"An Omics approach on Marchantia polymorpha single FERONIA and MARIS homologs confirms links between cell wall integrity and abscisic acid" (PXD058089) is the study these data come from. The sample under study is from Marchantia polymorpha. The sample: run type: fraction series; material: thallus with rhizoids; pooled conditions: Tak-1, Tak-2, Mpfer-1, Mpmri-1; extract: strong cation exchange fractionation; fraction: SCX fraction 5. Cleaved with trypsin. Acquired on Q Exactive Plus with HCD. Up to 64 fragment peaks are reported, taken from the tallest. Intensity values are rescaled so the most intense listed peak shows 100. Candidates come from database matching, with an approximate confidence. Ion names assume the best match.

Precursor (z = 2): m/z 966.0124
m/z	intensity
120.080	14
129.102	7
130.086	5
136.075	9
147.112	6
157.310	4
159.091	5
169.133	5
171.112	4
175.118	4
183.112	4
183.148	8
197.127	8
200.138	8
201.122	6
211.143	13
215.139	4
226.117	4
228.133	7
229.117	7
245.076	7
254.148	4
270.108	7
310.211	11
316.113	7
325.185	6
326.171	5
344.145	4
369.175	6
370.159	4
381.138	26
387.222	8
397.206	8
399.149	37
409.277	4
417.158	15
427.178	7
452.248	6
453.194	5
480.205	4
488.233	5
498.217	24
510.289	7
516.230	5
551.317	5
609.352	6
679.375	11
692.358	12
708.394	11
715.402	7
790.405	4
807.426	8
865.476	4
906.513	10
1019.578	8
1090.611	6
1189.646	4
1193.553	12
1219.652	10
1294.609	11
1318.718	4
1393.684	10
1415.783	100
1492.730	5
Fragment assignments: {"147.112": "y1", "452.248": "y4", "551.317": "y5", "679.375": "y7", "807.426": "y8", "906.513": "y9", "1019.578": "y10", "510.289": "y10²⁺", "1090.611": "y11", "1219.652": "y12", "1318.718": "y13", "1415.783": "y14", "708.394": "y14²⁺", "245.076": "b2", "316.113": "b3", "417.158": "b4", "516.230": "b5", "129.102": "y1-H2O", "130.086": "y1-NH3", "790.405": "y8-NH3", "399.149": "b4-H2O", "498.217": "b5-H2O", "488.233": "a5", "169.133": "int(VP-CO)", "171.112": "int(AV)", "183.112": "int(TV-H2O)", "197.127": "int(VP)", "201.122": "int(TV)", "229.117": "int(VE)", "326.171": "int(PVE)", "397.206": "int(PVEA)", "120.080": "immonium F"}
Top hit: EDATVPVEALVQGAVFTGK
Estimated confidence: 0.99
Mods: none; Precursor mass error: +2.8 ppm; Matched intensity: 61%; Bond coverage: 14 of 18; Precursor neutral mass: 1930.010 Da; Stretches of unproven order: E1-D2, G13-A14, F16-G18
Likely co-fragmented peptide: NLPIVVTPSQLEEEFSK (2+), giving b2 228.133, b3 325.185, y10 1193.553, y11 1294.609, y12 1393.684